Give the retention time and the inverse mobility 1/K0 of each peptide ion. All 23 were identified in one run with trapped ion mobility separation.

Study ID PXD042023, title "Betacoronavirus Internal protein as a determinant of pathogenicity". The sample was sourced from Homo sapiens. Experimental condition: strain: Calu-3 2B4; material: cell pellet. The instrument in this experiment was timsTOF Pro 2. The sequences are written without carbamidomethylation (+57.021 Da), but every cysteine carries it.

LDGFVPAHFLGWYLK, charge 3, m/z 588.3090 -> 1/K0 0.837, RT 50.7 min
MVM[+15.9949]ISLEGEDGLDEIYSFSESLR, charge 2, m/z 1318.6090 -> 1/K0 1.341, RT 54.2 min
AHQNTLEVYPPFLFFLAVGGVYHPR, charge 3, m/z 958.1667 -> 1/K0 1.181, RT 55.3 min
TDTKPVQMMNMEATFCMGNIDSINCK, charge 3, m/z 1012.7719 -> 1/K0 1.073, RT 44.7 min
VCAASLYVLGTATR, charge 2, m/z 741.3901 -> 1/K0 1.027, RT 38.9 min
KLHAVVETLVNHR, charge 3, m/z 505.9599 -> 1/K0 0.823, RT 19.3 min
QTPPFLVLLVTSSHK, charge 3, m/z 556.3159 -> 1/K0 0.869, RT 48.3 min
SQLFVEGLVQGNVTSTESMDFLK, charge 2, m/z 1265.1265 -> 1/K0 1.320, RT 51.5 min
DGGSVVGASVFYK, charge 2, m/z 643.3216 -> 1/K0 0.939, RT 36.2 min
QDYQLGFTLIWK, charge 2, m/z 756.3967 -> 1/K0 1.031, RT 50.3 min
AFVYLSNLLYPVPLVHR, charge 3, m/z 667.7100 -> 1/K0 0.924, RT 51.7 min
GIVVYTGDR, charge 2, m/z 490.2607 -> 1/K0 0.829, RT 22.8 min
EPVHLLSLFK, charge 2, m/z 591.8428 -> 1/K0 0.926, RT 41.3 min
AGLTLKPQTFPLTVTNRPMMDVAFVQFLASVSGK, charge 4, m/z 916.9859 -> 1/K0 0.973, RT 55.2 min
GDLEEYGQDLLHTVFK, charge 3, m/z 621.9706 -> 1/K0 0.884, RT 51.0 min
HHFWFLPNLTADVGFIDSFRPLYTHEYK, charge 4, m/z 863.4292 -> 1/K0 1.038, RT 52.1 min
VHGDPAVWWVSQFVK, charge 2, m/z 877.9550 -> 1/K0 1.112, RT 48.5 min
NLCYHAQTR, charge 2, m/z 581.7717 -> 1/K0 0.869, RT 9.9 min
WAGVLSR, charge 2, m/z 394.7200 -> 1/K0 0.754, RT 24.8 min
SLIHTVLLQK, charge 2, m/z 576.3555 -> 1/K0 0.907, RT 30.5 min
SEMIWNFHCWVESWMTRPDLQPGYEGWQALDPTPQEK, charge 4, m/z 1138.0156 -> 1/K0 1.012, RT 54.3 min
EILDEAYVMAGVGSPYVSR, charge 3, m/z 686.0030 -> 1/K0 0.981, RT 46.8 min
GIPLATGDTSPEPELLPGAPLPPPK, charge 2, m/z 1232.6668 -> 1/K0 1.285, RT 46.9 min